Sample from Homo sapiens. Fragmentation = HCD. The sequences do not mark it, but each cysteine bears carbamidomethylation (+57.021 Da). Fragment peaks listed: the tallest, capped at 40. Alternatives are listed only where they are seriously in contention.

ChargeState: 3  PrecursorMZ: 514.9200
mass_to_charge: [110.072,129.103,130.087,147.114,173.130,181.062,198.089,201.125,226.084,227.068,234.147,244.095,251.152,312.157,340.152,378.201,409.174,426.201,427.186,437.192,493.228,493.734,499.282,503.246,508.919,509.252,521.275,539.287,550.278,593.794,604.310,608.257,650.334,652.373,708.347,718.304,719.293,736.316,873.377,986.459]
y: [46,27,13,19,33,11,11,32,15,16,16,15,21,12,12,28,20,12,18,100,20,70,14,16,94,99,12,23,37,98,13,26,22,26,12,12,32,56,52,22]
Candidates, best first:
1. QDLSILHQDDGSSK (near certain, 99%)
Mods: none | Error: +3.9 ppm | Protein match: Homeobox protein PKNOX1 (PKNOX1, P55347) | Protein's organism: Homo sapiens | Measured neutral mass: 1541.738 Da | Order taken from the database: Q1-D2, G11-S12
Assigned peaks: imm H 110.072; y1-18 129.103; y1-17 130.087; y1 147.114; int(LS-28) 173.130; int(LS) 201.125; b2-18 226.084; b2-17 227.068; y2 234.147; b2 244.095; int(LH) 251.152; b3-17 340.152; y4 378.201; b4-18 426.201; b4-17 427.186; y8^2 437.192; y5 493.228; y9^2 493.734; parent-18^3 508.919; parent-18^3 iso1 509.252; b5-18 539.287; y10^2 550.278; y11^2 593.794; y6 608.257; y12^2 650.334; b6-18 652.373; y7-18 718.304; y7-17 719.293; y7 736.316; y8 873.377; y9 986.459